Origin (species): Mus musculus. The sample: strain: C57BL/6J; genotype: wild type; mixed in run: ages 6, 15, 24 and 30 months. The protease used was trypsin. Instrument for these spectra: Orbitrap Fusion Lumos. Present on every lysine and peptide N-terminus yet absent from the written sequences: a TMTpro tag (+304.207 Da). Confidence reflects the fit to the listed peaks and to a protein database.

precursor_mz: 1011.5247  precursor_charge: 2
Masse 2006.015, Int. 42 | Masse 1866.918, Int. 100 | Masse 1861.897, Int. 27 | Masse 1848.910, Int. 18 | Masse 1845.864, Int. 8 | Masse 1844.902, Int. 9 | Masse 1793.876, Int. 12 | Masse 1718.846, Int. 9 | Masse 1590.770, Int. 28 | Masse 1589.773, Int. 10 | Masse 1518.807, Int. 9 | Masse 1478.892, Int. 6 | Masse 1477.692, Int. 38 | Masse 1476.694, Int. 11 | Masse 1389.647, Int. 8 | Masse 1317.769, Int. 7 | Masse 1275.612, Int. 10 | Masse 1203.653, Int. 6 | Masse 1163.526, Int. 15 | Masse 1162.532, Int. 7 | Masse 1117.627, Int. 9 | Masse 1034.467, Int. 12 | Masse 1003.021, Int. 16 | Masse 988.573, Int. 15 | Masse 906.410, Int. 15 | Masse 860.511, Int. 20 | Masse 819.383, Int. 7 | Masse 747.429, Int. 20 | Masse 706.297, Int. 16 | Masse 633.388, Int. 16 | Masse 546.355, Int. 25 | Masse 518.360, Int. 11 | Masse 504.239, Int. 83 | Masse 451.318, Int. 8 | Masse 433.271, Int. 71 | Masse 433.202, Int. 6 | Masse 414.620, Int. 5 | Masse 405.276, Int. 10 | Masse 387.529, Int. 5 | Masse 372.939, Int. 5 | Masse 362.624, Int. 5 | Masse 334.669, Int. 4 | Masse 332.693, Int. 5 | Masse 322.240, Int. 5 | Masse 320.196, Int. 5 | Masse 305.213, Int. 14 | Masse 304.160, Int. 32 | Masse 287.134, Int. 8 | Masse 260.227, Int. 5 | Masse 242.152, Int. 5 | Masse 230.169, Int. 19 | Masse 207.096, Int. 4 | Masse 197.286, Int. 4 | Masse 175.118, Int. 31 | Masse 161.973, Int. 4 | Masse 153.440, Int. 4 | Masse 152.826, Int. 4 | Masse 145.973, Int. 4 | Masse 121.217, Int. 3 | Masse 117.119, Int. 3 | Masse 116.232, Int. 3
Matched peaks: 175.118 y1 | 304.160 y2 | 433.202 y3 | 504.239 y4 | 706.297 y6 | 819.383 y7 | 906.410 y8 | 1034.467 y9 | 1162.532 y10 | 1275.612 y11 | 1389.647 y12 | 1476.694 y13 | 1589.773 y14 | 433.271 b1 | 546.355 b2 | 633.388 b3 | 747.429 b4 | 860.511 b5 | 988.573 b6 | 1203.653 b8 | 1518.807 b11 | 287.134 y2-NH3 | 405.276 a1 | 518.360 a2 | 305.213 intact tag
Peptide: QISNLQQSISDAEQ[+0.9840]R (99%)
Chemical formula: C77[13C]7H141N23[15N]2O32
Monoisotopic mass: 2021.0350 Da
Bond coverage: 13 of 14
Observed mass: 2021.035 Da
Order taken from the database: S10-D11